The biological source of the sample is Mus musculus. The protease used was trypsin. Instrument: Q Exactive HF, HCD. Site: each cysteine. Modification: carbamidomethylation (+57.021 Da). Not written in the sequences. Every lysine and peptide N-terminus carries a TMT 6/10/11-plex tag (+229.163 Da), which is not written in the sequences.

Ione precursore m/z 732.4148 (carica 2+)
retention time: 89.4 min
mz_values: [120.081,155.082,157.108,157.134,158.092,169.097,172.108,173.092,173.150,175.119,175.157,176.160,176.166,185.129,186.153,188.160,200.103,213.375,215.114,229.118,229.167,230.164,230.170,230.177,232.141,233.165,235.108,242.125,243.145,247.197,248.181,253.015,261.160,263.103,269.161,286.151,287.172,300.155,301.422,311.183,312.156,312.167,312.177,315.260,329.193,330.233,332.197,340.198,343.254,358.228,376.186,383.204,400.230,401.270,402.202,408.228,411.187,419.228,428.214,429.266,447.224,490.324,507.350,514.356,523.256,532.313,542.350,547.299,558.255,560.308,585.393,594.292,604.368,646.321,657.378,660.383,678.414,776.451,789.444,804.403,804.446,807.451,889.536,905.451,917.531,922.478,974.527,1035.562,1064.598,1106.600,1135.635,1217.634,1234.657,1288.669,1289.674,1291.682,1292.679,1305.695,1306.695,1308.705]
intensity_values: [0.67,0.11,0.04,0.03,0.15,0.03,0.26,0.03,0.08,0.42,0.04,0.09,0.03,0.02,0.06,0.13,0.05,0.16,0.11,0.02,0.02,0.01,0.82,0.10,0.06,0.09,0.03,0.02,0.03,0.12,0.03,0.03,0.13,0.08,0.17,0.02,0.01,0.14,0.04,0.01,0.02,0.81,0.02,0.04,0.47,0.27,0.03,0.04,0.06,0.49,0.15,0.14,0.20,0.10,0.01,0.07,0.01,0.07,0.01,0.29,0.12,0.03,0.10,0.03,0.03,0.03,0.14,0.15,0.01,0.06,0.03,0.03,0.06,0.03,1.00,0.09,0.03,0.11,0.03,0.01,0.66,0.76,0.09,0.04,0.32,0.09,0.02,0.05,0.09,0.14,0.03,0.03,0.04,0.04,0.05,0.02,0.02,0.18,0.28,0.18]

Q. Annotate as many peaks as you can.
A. 175.119 (y1); 232.141 (y2); 329.193 (y3); 400.230 (y4); 547.299 (y5); 660.383 (y6); 807.451 (y7); 922.478 (y8); 1035.562 (y9); 1106.600 (y10); 358.228 (b1); 429.266 (b2); 542.350 (b3); 657.378 (b4); 804.446 (b5); 917.531 (b6); 1064.598 (b7); 1135.635 (b8); 157.108 (y1-H2O); 158.092 (y1-NH3); 215.114 (y2-NH3); 311.183 (y3-H2O); 312.167 (y3-NH3); 383.204 (y4-NH3); 905.451 (y8-NH3); 330.233 (a1); 401.270 (a2); 514.356 (a3); 776.451 (a5); 889.536 (a6); 155.082 (int(PG)); 157.134 (int(AL-CO)); 169.097 (int(AP)); 185.129 (int(AL)); 229.118 (int(LD)); 233.165 (int(FI-CO)); 235.108 (int(DF-CO)); 261.160 (int(FI)); 263.103 (int(DF)); 300.155 (int(ALD)); 332.197 (int(IFA)); 376.186 (int(LDF)); 408.228 (int(FIF)); 447.224 (int(ALDF)); 523.256 (int(DFIF)); 120.081 (imm(F)); 230.170 (cleaved tag)

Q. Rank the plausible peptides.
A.
#1 QALDFIFAPGR [99%]

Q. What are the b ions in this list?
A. b1, b2, b3, b4, b5, b6, b7 and b8.

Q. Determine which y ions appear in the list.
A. y1, y2, y3, y4, y5, y6, y7, y8, y9 and y10.